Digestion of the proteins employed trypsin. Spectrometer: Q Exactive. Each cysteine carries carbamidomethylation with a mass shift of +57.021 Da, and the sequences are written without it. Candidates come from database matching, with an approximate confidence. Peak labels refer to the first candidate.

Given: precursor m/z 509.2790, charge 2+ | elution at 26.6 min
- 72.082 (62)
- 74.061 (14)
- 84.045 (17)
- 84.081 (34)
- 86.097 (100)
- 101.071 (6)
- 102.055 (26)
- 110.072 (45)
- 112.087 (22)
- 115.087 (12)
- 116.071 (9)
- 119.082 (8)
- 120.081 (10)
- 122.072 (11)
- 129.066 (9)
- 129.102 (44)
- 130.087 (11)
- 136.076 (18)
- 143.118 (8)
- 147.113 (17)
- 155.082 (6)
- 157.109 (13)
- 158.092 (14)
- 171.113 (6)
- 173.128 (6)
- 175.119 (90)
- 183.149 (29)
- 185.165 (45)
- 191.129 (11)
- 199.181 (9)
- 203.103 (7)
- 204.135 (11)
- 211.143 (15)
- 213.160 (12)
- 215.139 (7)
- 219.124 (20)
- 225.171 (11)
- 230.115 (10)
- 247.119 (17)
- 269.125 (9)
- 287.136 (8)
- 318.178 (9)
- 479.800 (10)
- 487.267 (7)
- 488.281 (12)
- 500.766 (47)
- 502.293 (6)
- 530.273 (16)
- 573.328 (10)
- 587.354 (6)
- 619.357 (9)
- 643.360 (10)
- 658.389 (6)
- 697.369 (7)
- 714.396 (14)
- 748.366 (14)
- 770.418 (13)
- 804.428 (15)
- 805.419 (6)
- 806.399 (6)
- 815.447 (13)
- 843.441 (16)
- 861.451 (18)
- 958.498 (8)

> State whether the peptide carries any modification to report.
No, nothing to report.

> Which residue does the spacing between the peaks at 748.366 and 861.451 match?
Measured gap 113.085 versus residue mass 113.084: a match to leucine or isoleucine (L/I).

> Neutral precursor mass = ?
1016.543 Da, found by subtracting 1.00728 from the m/z and multiplying the difference by 2.

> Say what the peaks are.
175.119 = y(1) +R | 488.281 = y(4) +LAE | 748.366 = y(6) +ME | 861.451 = y(7) +L | 530.273 = b(4) | 643.360 = b(5) +L | 714.396 = b(6) +A | 843.441 = b(7) +E | 157.109 = y(1)-H2O | 158.092 = y(1)-NH3 | 287.136 = y(2)-NH3 | 697.369 = b(6)-NH3 | 815.447 = a(7) | 500.766 = prec-NH3 2+ | 84.045 = imm(E-H2O) | 86.097 = imm(L/I) | 102.055 = imm(E) | 112.087 = imm(R-NH3)

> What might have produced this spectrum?
RLMELAER, 0.99